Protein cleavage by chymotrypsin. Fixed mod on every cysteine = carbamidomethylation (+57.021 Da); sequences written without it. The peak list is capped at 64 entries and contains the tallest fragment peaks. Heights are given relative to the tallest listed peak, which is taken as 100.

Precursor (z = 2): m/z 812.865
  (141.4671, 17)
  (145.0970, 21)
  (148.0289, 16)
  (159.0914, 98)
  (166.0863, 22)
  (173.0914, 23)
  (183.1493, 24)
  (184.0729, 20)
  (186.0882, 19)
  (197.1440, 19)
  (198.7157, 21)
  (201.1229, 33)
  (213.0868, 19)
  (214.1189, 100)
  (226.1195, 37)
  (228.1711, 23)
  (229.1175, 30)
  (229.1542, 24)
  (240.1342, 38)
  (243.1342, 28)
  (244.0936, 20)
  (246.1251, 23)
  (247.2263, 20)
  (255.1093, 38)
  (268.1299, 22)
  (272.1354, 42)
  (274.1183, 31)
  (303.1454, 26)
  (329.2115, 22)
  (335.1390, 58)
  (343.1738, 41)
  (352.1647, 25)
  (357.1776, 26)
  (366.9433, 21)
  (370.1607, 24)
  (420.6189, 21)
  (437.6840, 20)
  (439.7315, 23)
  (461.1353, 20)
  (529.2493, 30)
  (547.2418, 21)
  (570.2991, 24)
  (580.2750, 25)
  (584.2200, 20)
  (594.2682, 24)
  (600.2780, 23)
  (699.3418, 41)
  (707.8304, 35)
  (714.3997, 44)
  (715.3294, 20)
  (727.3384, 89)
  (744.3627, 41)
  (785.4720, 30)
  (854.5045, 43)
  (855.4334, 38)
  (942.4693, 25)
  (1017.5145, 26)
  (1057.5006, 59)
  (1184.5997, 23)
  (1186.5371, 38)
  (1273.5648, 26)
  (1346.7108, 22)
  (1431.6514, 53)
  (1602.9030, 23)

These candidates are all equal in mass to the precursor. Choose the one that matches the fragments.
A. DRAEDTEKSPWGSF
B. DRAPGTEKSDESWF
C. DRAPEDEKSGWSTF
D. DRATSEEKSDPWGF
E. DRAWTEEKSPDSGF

B, peptide DRAPGTEKSDESWF. Tally of matched b and y ions: 3 for A, 11 for B, 3 for C, 3 for D and 4 for E.

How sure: near certain, 99%
Peak assignments: [(159.09, "Imm-W"), (727.34, "b7"), (1057.50, "b10"), (272.14, "b2"), (699.34, "a7"), (343.17, "b3"), (255.11, "b2-NH3"), (1186.54, "b11"), (855.43, "b8"), (226.12, "int APG"), (529.25, "b10^2"), (1273.56, "b12"), (942.47, "b9"), (352.16, "y2"), (166.09, "y1")]